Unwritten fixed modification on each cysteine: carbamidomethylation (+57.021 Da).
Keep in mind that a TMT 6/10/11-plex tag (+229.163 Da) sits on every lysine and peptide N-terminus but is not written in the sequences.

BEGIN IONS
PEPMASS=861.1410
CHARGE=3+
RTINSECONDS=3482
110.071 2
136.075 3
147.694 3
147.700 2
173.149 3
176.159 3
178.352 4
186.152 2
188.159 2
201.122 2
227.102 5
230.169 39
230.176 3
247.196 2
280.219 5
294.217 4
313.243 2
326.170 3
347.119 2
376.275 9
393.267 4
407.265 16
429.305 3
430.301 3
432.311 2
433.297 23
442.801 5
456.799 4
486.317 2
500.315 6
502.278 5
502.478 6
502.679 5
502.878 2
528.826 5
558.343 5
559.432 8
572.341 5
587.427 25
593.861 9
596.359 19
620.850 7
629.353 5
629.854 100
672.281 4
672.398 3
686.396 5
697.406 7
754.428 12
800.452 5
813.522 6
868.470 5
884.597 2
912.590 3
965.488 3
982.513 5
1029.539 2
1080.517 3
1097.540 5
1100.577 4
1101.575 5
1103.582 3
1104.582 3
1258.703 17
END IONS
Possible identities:
  KPEVSGSDILDNNGTYGK | 99%
Mods: only the fixed ones
Chemical formula: C104[13C]12H188N25[15N]3O37
Explained intensity: 76%
Bond coverage: 16 of 17
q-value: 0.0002
Organism: Mus musculus
Measured neutral mass: 2580.401 Da
Residues whose order the peaks leave open: P2-E3
Assignments: b8(2+) = 629.854; cleaved tag = 230.169; b1 = 587.427; y2 = 433.297; y3 = 596.359; b8 = 1258.703; b3(2+) = 407.265; y5 = 754.428; y1 = 376.275; a1 = 559.432; y4 = 697.406; b8-H2O(2+) = 620.850; b3 = 813.522; b5(2+) = 500.315; b11(2+) = 800.452; b9(2+) = 686.396; y8 = 1097.540; int(PE) = 227.102; y7 = 982.513; b7(2+) = 572.341; y6 = 868.470; b6(2+) = 528.826; b4(2+) = 456.799; b1(2+) = 294.217; b4 = 912.590; int(PEV) = 326.170; imm(Y) = 136.075; y8-NH3 = 1080.517; y7-NH3 = 965.488; int(SGSD) = 347.119; a4 = 884.597

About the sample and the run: Organisms in this study: Homo sapiens and Mus musculus. Sample details: material: patient-derived xenograft tumor; clinical group: ER-positive breast cancer; fraction: 04. For digestion, trypsin was used. Which instrument and fragmentation? LTQ Orbitrap and HCD.